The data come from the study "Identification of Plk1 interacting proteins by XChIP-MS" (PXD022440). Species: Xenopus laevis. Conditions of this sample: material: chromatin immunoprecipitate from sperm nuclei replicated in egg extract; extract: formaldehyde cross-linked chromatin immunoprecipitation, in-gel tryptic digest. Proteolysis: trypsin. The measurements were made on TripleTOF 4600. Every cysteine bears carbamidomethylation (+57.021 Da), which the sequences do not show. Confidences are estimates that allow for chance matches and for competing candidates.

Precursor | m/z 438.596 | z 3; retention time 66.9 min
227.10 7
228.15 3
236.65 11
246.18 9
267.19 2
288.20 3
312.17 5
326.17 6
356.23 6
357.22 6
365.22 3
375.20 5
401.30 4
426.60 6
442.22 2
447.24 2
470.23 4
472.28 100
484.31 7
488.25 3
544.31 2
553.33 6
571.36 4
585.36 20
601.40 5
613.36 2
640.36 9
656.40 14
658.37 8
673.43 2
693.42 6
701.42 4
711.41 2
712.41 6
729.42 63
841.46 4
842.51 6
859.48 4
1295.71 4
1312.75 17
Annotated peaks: {"y2 +VK": 246.18, "y4 +PE": 472.28, "y4++": 236.65, "y5 +L": 585.36, "y6 +A": 656.40, "b4": 484.31, "b6 +SS": 658.37, "b7 +A": 729.42, "b7++": 365.22, "b8 +L": 842.51, "y3-H2O": 357.22, "b5-H2O": 553.33, "b6-H2O": 640.36, "b7-H2O": 711.41, "PEV internal": 326.17}
Likeliest peptide: KLIESSALPEVK
Probability correct: 90%
Modified residues: none; Formula: C59H104N14O19; Monoisotopic mass: 1312.7602 Da; Intensity explained: 71%; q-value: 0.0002; Species: Xenopus laevis